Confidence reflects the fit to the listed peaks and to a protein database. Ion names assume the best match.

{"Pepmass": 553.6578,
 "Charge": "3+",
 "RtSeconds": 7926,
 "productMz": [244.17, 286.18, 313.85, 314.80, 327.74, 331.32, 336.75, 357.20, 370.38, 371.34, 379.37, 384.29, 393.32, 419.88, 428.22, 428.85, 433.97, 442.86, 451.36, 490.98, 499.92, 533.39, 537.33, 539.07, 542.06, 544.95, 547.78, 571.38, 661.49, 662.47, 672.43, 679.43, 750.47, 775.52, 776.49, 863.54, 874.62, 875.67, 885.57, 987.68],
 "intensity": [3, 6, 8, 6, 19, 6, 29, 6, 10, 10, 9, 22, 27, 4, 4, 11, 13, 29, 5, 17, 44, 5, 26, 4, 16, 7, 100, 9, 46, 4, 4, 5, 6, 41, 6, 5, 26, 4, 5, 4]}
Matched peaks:
451.36  y3 +LYR
661.49  y5 +PL
331.32  y5²⁺
775.52  y6 +N
874.62  y7 +V
987.68  y8 +L
544.95  y9²⁺ +T
571.38  b3 +[+229.1629]-FGH
286.18  b3²⁺
672.43  b4 +T
336.75  b4²⁺
393.32  b5²⁺ +L
442.86  b6²⁺ +V
499.92  b7²⁺ +N
384.29  b5-H2O²⁺
433.97  b6-H2O²⁺
490.98  b7-H2O²⁺
547.78  precursor-H2O³⁺
662.47  y5 M+1
776.49  y6 M+1
875.67  y7 M+1
First choice: [+229.1629]-FGHTLVNPLLYR - 0.99
Modifications: a TMT 6/10/11-plex tag on the N-terminus
Calculated monoisotopic mass: 1657.9507 Da
Mass error: +0.5 ppm
Matched intensity: 73%
From protein: Peroxidasin homolog (PXDN, Q92626)

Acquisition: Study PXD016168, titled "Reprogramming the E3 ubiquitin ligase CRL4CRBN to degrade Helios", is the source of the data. The sample material stems from Homo sapiens. Sample conditions: run type: fraction series; strain: Jurkat; material: cells; health: T-cell acute lymphoblastic leukemia cell line; time: 4 hours; tmt channels: vehicle (DMSO) x3, ALV1 1 µM, ALV2 1 µM; fraction: 18. Proteolysis: trypsin. Instrument and fragmentation method: Orbitrap Fusion Lumos, CID. Fragment tolerance: 0.5 m/z.